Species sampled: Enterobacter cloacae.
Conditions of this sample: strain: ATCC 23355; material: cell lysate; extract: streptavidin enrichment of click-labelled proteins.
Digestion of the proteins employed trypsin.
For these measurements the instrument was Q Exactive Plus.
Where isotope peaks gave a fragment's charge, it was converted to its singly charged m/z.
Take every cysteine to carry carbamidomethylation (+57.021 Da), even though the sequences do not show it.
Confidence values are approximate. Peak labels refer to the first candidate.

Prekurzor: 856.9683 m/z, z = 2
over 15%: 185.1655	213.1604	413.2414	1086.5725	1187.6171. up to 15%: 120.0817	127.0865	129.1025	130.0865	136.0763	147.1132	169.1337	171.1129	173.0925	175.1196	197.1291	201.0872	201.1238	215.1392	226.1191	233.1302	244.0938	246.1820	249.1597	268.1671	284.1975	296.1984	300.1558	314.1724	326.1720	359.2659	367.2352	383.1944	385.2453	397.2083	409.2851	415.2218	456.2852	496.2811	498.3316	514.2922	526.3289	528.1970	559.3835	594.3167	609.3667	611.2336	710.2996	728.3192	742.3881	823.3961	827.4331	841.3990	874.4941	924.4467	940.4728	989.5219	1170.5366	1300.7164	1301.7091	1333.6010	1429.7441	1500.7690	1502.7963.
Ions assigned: 1086.5725 = y10; 1187.6171 = y11; 213.1604 = b2; 185.1655 = a2; 413.2414 = b4; 314.1724 = internal AEL; 1500.7690 = y14; 201.0872 = internal AE; 300.1558 = internal VAE; 284.1975 = b3; 1301.7091 = y12 M+1; 528.1970 = internal PDEAD; 385.2453 = a4; 559.3835 = y5; 215.1392 = internal LT; 1300.7164 = y12; 415.2218 = internal AELT; 129.1025 = y1-H2O; 147.1132 = y1; 197.1291 = internal LT-H2O; 874.4941 = y8; 1429.7441 = y13; 526.3289 = b5; 171.1129 = internal VA; 498.3316 = a5; 989.5219 = y9; 246.1820 = y2; 130.0865 = y1-NH3; 359.2659 = y3; 201.1238 = internal TV; 594.3167 = y11^2; 742.3881 = y14-NH3^2; 173.0925 = internal AE-CO; 609.3667 = b6-H2O
Top hit: IVAELTPDEADTVLVK, 0.99
PTMs: none
Chemical formula: C76H129N17O27
Theoretical neutral mass: 1711.9244 Da
Explained intensity: 74%
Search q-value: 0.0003
Neutral mass: 1711.922 Da